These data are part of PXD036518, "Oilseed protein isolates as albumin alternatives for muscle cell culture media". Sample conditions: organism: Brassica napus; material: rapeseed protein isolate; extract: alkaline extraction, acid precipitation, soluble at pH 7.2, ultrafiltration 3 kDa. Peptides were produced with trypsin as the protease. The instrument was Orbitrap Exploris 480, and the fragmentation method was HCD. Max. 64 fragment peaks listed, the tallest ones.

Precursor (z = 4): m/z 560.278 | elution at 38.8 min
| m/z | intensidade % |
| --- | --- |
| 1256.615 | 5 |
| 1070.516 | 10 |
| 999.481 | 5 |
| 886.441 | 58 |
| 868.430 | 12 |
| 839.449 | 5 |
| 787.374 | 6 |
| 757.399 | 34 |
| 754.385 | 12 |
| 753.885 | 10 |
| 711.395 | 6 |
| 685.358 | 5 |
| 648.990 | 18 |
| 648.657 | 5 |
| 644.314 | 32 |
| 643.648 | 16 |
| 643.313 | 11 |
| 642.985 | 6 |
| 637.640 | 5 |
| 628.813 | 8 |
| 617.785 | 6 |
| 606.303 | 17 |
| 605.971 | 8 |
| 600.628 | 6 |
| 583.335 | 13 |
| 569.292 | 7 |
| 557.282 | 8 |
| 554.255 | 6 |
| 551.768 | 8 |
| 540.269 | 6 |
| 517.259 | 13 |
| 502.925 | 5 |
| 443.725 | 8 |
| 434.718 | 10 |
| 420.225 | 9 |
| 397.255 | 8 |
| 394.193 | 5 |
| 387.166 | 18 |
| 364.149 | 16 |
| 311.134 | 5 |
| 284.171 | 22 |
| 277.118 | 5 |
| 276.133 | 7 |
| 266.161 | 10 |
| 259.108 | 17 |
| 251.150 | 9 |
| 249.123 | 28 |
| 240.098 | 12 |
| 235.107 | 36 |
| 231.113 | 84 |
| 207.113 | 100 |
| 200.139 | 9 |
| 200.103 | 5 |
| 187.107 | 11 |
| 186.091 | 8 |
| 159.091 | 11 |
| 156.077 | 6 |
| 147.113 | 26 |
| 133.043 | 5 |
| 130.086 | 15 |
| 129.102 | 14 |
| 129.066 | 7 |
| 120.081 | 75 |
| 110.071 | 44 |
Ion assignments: 147.113 -> y1 +K, 284.171 -> y2 +H, 397.255 -> y3 +L, 583.335 -> y4 +W, 711.395 -> y5 +Q, 839.449 -> y6 +Q, 420.225 -> y6^2+, 999.481 -> y7 +C[Carbamidomethyl], 1070.516 -> y8 +A, 1256.615 -> y9 +K[Carboxymethyl], 628.813 -> y9^2+, 685.358 -> y10^2+ +L, 753.885 -> y11^2+ +H, 502.925 -> y11^3+, 569.292 -> y13^3+ +AQ, 277.118 -> b2 +EF, 129.102 -> y1-H2O, 130.086 -> y1-NH3, 266.161 -> y2-H2O, 259.108 -> b2-H2O, 387.166 -> b3-H2O, 249.123 -> a2, 110.071 -> H immonium, 120.081 -> F immonium, 133.043 -> C(cam) immonium, 159.091 -> W immonium, 754.385 -> y11^2+ M+1
What it could be:
1. EFQQAQHLK[Carboxymethyl]AC[Carbamidomethyl]QQWLHK	moderate
Measured neutral mass: 2237.083 Da